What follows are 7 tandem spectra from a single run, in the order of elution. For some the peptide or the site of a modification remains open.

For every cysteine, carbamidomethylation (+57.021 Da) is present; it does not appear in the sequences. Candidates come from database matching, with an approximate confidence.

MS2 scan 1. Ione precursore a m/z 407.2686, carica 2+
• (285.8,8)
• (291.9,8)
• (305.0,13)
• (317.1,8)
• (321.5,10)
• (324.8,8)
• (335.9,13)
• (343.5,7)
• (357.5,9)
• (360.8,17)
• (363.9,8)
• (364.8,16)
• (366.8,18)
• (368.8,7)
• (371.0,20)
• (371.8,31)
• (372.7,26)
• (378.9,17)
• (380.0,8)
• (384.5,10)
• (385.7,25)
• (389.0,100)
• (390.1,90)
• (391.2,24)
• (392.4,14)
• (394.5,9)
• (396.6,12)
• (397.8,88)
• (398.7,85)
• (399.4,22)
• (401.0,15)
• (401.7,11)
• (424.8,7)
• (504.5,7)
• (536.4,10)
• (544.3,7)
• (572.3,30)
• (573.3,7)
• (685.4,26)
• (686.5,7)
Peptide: unknown

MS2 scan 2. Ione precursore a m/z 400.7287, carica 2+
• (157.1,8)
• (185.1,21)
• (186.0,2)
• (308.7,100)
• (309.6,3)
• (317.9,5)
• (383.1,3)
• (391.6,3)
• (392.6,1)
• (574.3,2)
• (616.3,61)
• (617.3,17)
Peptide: no confident match

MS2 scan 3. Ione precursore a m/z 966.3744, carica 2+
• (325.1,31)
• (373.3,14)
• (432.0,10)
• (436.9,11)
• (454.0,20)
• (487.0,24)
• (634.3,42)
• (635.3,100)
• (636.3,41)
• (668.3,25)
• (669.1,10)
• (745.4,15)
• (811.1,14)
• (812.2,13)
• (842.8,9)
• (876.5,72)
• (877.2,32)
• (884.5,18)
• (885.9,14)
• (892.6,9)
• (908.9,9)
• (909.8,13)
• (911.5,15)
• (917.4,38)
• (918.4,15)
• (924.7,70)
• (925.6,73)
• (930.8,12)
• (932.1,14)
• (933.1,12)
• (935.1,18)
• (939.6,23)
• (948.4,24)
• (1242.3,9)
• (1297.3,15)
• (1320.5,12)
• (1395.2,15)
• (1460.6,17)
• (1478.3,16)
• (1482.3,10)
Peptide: no peptide assigned

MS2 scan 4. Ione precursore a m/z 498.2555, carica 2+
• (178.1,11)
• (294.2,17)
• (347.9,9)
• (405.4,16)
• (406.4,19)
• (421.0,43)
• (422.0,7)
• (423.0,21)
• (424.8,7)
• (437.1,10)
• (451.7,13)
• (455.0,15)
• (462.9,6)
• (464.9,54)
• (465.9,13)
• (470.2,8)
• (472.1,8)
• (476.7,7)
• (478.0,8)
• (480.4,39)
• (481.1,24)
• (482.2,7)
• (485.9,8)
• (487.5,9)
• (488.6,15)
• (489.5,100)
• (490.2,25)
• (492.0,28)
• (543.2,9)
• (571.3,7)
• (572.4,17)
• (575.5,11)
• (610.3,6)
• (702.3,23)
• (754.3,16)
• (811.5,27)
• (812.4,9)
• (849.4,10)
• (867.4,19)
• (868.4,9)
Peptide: KLDDTEFK
Confidence: 85%
Could also be: none close
Bonds covered: 5 of 7
Fragment ions: y2 at 294.2, b4 at 472.1, p-H2O++ at 489.5, b6 at 702.3, y6 at 754.3, b7 at 849.4, y7 at 867.4, y7 M+1 at 868.4

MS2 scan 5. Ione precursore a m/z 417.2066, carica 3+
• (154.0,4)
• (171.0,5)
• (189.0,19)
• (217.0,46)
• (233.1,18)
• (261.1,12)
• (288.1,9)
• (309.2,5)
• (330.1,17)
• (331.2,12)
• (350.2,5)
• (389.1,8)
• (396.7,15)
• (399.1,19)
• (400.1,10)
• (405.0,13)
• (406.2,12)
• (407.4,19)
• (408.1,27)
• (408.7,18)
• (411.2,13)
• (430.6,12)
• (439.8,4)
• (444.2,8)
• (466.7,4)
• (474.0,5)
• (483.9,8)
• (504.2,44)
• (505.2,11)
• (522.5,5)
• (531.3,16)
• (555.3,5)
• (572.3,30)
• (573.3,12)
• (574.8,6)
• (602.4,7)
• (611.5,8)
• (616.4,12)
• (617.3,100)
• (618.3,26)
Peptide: unknown

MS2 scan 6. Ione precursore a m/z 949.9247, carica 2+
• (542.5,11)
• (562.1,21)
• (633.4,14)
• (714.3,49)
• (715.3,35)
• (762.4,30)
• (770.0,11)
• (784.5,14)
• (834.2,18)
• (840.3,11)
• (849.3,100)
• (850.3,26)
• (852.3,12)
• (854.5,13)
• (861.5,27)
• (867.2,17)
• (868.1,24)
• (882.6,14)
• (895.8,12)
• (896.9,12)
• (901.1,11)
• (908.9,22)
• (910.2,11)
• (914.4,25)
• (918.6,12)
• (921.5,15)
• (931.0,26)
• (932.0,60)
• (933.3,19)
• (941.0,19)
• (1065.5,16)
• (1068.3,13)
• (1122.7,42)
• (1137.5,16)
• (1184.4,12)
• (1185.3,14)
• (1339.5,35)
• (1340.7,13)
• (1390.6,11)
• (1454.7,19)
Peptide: none found

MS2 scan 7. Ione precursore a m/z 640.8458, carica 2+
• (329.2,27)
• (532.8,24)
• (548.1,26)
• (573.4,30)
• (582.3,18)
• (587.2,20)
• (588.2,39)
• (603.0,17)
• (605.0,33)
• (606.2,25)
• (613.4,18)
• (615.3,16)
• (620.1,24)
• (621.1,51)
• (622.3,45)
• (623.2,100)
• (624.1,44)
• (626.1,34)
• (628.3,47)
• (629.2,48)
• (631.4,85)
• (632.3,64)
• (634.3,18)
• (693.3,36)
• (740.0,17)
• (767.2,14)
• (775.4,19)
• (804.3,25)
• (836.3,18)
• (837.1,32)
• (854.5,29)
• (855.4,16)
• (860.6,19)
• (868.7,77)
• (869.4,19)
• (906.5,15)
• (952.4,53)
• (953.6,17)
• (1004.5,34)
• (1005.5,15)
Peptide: QSLPPGLNVQEV
Confidence: 40%
Could also be: none close
Fragment ions: b3 at 329.2, y5 at 588.2, p-H2O++ at 631.4, b7 at 693.3, b9 at 906.5, y9 at 952.4, y9 M+1 at 953.6

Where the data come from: Protein cleavage by trypsin. The experiment used CID for fragmentation. Fragments were measured at unit resolution, so match them within 0.5 m/z.